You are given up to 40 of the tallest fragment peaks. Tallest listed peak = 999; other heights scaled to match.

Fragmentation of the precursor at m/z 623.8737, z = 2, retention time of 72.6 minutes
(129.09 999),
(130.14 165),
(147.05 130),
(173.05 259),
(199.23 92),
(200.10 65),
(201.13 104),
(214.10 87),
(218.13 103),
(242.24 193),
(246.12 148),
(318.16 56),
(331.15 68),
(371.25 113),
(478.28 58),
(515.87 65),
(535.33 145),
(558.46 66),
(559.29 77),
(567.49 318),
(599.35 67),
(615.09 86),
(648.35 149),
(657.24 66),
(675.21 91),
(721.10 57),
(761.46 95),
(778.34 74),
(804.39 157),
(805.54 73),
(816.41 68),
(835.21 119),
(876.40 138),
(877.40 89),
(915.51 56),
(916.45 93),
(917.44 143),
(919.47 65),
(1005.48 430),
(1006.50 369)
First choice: QIEDLKFLLK
ID confidence: 80%
Alternatives: IQEDLKFLLK (15%)
The order of two neighbouring residues is in doubt.
Measured neutral mass: 1245.733 Da
Explained peaks for the leading candidate: y1-H2O 129.09; y1 147.05; a2 214.10; b2 or y2-H2O 242.24; b3 371.25; b5 599.35; p-H2O++ 615.09; y5 648.35; y6 761.46; y7 876.40; y7 M+1 877.40; y8 1005.48

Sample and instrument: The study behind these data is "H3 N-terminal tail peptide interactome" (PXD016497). Species: Xenopus laevis. Experimental condition: material: egg extract; extract: biotinylated H3.3 N-terminal tail peptide pull-down, streptavidin beads. Digestion was done with trypsin. Fragmentation by HCD; spectra measured on Orbitrap Fusion. Fragment tolerance: 0.5 m/z.